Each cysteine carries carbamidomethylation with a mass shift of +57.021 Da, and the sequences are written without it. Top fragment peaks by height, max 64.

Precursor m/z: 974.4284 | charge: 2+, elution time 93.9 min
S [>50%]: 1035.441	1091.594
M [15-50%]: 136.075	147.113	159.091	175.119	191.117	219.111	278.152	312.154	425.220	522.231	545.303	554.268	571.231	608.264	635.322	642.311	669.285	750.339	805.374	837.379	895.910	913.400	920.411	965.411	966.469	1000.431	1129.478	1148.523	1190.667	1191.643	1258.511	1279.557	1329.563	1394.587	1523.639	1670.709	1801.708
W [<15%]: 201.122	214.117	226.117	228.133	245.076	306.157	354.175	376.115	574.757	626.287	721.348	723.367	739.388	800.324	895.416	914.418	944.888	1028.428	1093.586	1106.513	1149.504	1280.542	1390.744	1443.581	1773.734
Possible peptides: {"[Acetyl]-DRSQLYDDLMDEFMK": 0.40}
Annotation:
  147.11 y1
  278.15 y2
  425.22 y3
  554.27 y4
  669.29 y5
  800.32 y6
  913.40 y7
  1028.43 y8
  895.91 y14++
  642.31 b5
  805.37 b6
  920.41 b7
  1035.44 b8
  1148.52 b9
  574.76 b9++
  1279.56 b10
  1394.59 b11
  1523.64 b12
  1670.71 b13
  1801.71 b14
  895.42 y7-H2O
  1773.73 a14
  965.41 p-H2O++
  245.08 DE internal
  376.12 MDE internal
  136.08 immonium Y

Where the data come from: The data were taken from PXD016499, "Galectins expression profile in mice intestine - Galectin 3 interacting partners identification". In terms of species, the sample is from Mus musculus. Recorded for this sample: strain: C57BL/6; material: jejunum enterocytes. Digestion of the proteins employed trypsin. Tandem mass spectra were obtained by HCD.